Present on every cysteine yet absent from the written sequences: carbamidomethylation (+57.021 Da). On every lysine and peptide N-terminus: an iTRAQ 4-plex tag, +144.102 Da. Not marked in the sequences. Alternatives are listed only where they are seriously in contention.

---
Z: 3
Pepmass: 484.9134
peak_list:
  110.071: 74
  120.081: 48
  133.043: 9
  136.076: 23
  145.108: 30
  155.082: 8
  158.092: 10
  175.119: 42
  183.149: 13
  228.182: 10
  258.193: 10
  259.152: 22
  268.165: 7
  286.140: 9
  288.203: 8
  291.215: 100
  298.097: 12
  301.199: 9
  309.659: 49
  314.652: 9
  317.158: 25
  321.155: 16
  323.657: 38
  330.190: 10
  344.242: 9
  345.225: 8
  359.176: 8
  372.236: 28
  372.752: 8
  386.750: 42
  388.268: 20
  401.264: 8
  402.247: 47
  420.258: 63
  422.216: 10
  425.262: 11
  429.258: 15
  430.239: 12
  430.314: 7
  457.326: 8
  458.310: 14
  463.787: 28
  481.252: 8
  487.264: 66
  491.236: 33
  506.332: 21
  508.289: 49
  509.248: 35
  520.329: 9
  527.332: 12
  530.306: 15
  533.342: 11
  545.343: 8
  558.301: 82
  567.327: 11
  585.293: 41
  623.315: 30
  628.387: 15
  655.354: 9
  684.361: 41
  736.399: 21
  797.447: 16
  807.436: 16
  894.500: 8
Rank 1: NYSHALDGLYR
Probability correct: 90%
Competing matches: none in contention
PTMs: only the fixed ones | Monoisotopic mass: 1451.7279 Da | Precursor error: -6.6 ppm | Explained intensity: 32% | Backbone bonds with an ion: 8 of 10 | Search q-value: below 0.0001 | Protein: Mitochondrial dicarboxylate carrier (Slc25a10, Q9QZD8) | Protein's organism: Mus musculus | Observed mass: 1451.718 Da | Residues whose order the peaks leave open: G8-Y10
Fragment ions: 110.07 [immonium H]; 136.08 [immonium Y]; 145.11 [whole tag]; 158.09 [y1-NH3+]; 175.12 [y1+]; 259.15 [b1+]; 286.14 [int LDG]; 314.65 [b4-H2O++]; 321.16 [y2-NH3+]; 323.66 [b4++]; 359.18 [b5++]; 422.22 [b2+]; 481.25 [a3+]; 491.24 [b3-H2O+]; 508.29 [y4+]; 509.25 [b3+]; 623.32 [y5+]; 736.40 [y6+]; 807.44 [y7+]

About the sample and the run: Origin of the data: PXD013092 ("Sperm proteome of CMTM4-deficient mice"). Sample origin: Mus musculus. Proteins were cut into peptides with trypsin. Instrument for these spectra: Q Exactive.